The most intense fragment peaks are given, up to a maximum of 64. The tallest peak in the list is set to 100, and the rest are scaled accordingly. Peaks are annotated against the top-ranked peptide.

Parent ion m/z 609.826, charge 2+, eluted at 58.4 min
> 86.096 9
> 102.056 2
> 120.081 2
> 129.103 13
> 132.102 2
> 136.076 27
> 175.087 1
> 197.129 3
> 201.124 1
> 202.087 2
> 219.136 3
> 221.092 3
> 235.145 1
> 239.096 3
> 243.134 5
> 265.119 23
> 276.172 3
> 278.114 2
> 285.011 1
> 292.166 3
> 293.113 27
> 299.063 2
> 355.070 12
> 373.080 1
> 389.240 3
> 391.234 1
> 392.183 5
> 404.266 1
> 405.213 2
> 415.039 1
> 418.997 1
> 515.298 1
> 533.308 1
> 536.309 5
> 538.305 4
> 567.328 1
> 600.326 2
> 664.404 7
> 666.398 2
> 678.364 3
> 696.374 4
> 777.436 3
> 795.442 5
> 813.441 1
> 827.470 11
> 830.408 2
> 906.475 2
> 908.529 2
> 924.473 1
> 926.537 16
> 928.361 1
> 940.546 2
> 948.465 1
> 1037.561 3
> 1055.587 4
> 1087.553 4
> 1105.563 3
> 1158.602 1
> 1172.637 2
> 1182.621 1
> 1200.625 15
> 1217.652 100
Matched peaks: 136.076 -> Imm-Y, 293.113 -> b2, 265.119 -> a2, 926.537 -> y7, 827.470 -> y6, 86.096 -> Imm-L/I, 664.404 -> y5, 243.134 -> y2-H2O, 536.309 -> y4, 392.183 -> b3, 1055.587 -> y8, 1087.553 -> b8, 538.305 -> VYKF internal, 276.172 -> KF internal, 389.240 -> y3, 292.166 -> YK internal, 1037.561 -> y8-H2O, 830.408 -> b6, 405.213 -> FKE internal, 120.081 -> Imm-F, 132.102 -> y1, 102.056 -> Imm-E, 908.529 -> y7-H2O, 533.308 -> KFKE internal, 391.234 -> VYK internal, 567.328 -> YKFK internal, 404.266 -> KFK internal
Best candidate: YEVYKFKEI (secure, 99%)
Elemental formula: C60H87N11O16
Calculated mass: 1217.6332 Da
Share of listed intensity explained: 47%
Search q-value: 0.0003
Precursor neutral mass: 1217.637 Da

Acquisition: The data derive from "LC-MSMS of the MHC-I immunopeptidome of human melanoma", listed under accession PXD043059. Source species: Homo sapiens. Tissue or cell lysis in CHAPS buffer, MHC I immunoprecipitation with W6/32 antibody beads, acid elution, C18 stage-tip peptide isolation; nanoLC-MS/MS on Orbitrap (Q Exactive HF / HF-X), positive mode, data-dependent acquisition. Recorded for this sample: extract: MHC class I immunoprecipitated peptides. Measurement was carried out with no protease digestion.